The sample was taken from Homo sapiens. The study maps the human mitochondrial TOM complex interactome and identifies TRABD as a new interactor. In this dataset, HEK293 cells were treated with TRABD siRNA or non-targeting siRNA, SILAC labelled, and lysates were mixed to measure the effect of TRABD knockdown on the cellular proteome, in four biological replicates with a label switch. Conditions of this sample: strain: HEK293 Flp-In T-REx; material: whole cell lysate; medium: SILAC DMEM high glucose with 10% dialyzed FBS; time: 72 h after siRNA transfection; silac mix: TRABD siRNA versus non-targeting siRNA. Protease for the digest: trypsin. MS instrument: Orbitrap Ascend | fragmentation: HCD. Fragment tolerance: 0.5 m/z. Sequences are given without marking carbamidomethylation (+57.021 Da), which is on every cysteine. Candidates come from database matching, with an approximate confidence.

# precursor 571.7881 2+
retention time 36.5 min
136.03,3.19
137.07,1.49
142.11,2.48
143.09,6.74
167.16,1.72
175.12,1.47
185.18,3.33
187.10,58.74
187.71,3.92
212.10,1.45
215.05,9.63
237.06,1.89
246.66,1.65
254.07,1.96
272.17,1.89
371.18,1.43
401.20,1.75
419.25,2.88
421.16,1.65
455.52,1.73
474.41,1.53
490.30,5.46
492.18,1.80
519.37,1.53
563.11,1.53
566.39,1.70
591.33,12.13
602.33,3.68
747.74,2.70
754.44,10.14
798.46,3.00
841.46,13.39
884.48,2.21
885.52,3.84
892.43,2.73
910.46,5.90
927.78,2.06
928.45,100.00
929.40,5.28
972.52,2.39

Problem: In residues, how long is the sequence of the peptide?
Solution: 10 amino acid residues.

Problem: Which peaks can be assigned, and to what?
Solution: Y immonium (136.03), y1 (185.18), a2 (187.10), b2 (215.05), y2 (272.17), b4-H2O (371.18), y3 (419.25), y4 (490.30), y5 (591.33), y6 (754.44), y7 (841.46), y8-H2O (910.46), y8 (928.45), y8 13C (929.40)

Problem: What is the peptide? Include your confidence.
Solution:
- TISSYTAFSR[Label:13C(6)15N(4)] [99%]

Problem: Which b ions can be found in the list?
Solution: b2.

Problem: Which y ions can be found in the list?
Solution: y1, y2, y3, y4, y5, y6, y7 and y8.

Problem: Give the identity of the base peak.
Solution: At m/z 928.45: y8, corresponding to the last 8 residues (SSYTAFSR), charge 1+.

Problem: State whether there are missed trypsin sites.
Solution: None were missed.